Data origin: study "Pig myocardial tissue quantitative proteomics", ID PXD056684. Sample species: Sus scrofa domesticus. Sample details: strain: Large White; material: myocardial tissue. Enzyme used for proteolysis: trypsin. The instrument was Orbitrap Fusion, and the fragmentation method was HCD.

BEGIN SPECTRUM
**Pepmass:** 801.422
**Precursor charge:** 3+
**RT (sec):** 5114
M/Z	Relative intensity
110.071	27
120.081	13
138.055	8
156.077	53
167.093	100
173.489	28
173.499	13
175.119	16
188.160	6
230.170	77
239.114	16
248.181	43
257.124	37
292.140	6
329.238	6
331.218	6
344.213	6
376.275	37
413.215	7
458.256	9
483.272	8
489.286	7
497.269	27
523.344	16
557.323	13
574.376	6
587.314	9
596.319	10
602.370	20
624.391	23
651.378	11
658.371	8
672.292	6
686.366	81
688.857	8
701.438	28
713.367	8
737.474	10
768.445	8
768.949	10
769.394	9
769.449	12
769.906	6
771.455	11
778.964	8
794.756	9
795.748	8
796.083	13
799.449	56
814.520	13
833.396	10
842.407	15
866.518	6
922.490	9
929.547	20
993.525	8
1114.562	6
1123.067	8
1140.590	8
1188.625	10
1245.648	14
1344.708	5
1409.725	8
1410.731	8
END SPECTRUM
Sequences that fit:
  (tmt)-NNVEIH(cam)PTANC(cam)EITFK(tmt), 90%
Modifications: a TMT 6/10/11-plex tag on the N-terminus, carbamidomethylation on H6, carbamidomethylation on C11 and a TMT 6/10/11-plex tag on K16; Elemental formula: C99[13C]8H170N26[15N]2O32S; Theoretical neutral mass: 2401.2466 Da; Intensity explained: 47%; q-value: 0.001; Measured neutral mass: 2401.244 Da
Peak identities: H immonium 110.071; F immonium 120.081; intact tag 230.170; b1 344.213; y1 376.275; b2 458.256; b6++ 497.269; y2 523.344; b3 557.323; b8-H2O++ 587.314; b8++ 596.319; y3 624.391; a4 658.371; b4 686.366; b10++ 688.857; y4 737.474; a5 771.455; prec-NH3+++ 795.748; prec-NH3+++ isotope 796.083; b5 799.449; b12++ 833.396; y5 866.518; b6 993.525; y7 1140.590; b9-NH3 1245.648; y10 1409.725; y10 isotope 1410.731